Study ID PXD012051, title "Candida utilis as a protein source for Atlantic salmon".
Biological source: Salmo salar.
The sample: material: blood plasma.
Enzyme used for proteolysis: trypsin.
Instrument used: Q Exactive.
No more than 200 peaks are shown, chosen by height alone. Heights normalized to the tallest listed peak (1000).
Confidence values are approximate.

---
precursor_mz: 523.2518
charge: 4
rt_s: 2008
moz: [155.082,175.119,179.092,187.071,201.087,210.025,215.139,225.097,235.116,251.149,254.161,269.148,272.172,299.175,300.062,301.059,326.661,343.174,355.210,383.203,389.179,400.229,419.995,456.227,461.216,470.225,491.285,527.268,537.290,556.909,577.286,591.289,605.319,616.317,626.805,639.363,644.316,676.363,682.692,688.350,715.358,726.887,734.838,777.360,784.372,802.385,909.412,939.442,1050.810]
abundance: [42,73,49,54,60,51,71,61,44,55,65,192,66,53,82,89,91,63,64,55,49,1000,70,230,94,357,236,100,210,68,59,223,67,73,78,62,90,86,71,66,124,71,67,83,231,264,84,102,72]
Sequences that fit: {"ADRPGFASHLEAADDHPRQ": "99%"}
Mods: none | Molecular formula: C88H132N30O30 | Theoretical neutral mass: 2088.9726 Da | Mass error: +2.6 ppm | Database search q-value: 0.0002 | Protein: Integrin beta (ITB1, C0HBK5) | Protein's organism: Salmo salar
Annotation: y3 +PRQ (400.229) | y4 +H (537.290) | y4(2+) (269.148) | y5(2+) +D (326.661) | y8 +AAD (909.412) | b2 +AD (187.071) | b3 +R (343.174) | b6 +PGF (644.316) | b7 +A (715.358) | b8 +S (802.385) | b9 +H (939.442) | b9(2+) (470.225) | b11(2+) +LE (591.289) | b12(2+) +A (626.805) | b15(2+) +ADD (777.360) | y3-17 (383.203) | b8-18 (784.372) | b9-18(2+) (461.216) | a6 (616.317) | internal-PG (155.082) | internal-EA (201.087) | internal-SH (225.097) | internal-HL (251.149) | internal-RP (254.161)